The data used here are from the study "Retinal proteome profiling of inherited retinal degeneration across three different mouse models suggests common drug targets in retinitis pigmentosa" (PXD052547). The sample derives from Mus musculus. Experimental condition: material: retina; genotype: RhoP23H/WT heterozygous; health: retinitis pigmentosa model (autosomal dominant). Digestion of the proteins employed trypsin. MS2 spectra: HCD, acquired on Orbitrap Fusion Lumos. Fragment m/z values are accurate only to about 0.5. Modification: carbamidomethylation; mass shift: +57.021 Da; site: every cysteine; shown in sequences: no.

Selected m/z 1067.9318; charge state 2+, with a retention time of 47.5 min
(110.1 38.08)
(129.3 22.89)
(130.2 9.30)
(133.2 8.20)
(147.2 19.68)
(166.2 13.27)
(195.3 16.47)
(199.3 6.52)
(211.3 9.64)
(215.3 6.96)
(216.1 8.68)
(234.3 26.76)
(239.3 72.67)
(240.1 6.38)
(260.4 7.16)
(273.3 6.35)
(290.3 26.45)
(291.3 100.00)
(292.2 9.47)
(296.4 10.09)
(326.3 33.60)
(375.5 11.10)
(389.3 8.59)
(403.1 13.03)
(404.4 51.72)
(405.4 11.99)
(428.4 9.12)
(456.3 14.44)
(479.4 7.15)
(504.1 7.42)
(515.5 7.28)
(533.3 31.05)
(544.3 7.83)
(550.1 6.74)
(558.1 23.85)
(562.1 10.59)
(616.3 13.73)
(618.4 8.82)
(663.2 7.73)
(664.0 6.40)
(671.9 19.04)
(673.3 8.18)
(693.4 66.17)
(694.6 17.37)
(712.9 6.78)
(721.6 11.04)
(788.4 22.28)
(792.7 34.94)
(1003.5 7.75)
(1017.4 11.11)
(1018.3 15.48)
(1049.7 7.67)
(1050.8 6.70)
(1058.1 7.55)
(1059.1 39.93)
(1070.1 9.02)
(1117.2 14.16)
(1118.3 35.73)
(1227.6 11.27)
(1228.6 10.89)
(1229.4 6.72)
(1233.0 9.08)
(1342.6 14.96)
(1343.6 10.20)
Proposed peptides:
#1 HTGCCGDN[Deamidated]DPIDVCEIGSK (confidence 55%)
#2 HTGCCGDNDPIDVCEIGSK picked at isotope +1 (confidence 40%)
The extra dalton could be deamidation or an isotope peak.
Source protein: Inorganic pyrophosphatase (Ppa1, Q9D819) | Protein positions: 110-128 | Species: Mus musculus | Observed mass: 2133.849 Da
Explained peaks (first sequence): y1-H2O (129.3), y1 (147.2), a2 (211.3), y2 (234.3), b2 (239.3), y3-H2O (273.3), y3 (291.3), b3 (296.4), y4 (404.4), y4 13C (405.4), a4 (428.4), b4 (456.3), y5-H2O (515.5), y5 (533.3), b5 (616.3), b6 (673.3), y6 (693.4), y6 13C (694.6), b7 (788.4), y7 (792.7), y9-NH3 (1003.5), b9 (1018.3), prec-H2O(2+) (1059.1)